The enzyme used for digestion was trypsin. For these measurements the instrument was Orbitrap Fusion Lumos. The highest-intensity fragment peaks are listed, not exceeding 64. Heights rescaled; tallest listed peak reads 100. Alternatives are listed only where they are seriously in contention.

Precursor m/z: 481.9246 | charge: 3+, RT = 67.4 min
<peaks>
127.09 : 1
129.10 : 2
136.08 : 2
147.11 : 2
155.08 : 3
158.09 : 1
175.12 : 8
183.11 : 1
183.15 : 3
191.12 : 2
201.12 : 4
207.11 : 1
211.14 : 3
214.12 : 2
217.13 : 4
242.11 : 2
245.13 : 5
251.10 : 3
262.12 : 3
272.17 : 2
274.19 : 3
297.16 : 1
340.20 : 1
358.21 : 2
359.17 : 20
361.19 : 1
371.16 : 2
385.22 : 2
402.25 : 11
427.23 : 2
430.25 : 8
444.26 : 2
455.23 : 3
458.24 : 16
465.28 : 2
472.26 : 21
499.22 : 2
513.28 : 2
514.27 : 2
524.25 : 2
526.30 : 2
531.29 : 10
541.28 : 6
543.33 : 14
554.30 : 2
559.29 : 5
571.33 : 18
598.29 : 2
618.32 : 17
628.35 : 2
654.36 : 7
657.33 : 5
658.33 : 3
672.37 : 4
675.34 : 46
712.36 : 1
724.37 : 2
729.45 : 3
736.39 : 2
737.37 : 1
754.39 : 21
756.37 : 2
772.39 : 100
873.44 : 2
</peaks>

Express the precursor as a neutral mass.
M = (m/z − 1.00728) × 3 = 1442.752 Da.

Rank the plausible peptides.
1) IPFNVTPGSEQVR [very high]

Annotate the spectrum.
175.12: y1
274.19: y2
402.25: y3
531.29: y4
618.32: y5
675.34: y6
772.39: y7
873.44: y8
211.14: b2
358.21: b3
472.26: b4
571.33: b5
672.37: b6
158.09: y1-NH3
385.22: y3-NH3
513.28: y4-H2O
657.33: y6-H2O
754.39: y7-H2O
340.20: b3-H2O
455.23: b4-NH3
554.30: b5-NH3
654.36: b6-H2O
183.15: a2
444.26: a4
543.33: a5
127.09: internal-PG-CO
155.08: internal-PG
183.11: internal-VT-H2O
201.12: internal-VT
214.12: internal-NV
217.13: internal-PF-CO
242.11: internal-PGS
245.13: internal-PF
262.12: internal-FN
359.17: internal-PFN
361.19: internal-FNV
371.16: internal-PGSE
458.24: internal-PFNV
499.22: internal-PGSEQ
559.29: internal-PFNVT
598.29: internal-PGSEQV